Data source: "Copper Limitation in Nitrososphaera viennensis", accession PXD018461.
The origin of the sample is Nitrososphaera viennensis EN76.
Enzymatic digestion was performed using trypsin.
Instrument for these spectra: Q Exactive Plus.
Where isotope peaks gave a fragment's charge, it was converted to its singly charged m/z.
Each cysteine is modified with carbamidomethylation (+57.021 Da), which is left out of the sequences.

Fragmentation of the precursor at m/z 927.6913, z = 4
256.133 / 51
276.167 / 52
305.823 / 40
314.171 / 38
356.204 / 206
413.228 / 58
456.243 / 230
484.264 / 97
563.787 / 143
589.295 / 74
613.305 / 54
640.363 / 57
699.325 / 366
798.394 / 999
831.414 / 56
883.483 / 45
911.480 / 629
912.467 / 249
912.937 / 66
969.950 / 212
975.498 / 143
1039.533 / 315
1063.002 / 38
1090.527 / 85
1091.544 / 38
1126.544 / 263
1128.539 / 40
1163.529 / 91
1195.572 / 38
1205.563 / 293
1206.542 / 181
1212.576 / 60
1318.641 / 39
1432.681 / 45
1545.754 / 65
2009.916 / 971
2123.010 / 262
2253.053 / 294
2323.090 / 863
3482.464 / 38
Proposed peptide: RAQPMDVLQSCVAELADYDLNIDDFSKEAHTR
Posterior probability: 0.99
Mods: only the fixed ones; Molecular formula: C157H247N45O55S2; Cleavages seen: 21 of 31; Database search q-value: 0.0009; From protein: Citrate synthase (gltA, A0A060HJQ2); Location: 89-120; Protein's organism: Nitrososphaera viennensis
Annotation:
276.167	y2
413.228	y3
484.264	y4
613.305	y5
975.498	y8
1090.527	y9
1205.563	y10
1318.641	y11
1432.681	y12
1545.754	y13
969.950	y16++
2009.916	y17
2123.010	y18
1126.544	y19++
2323.090	y20
356.204	b3
699.325	b6
798.394	b7
911.480	b8
456.243	b8++
1039.533	b9
563.787	b10++
1195.572	b21++
883.483	a8
314.171	internal-AEL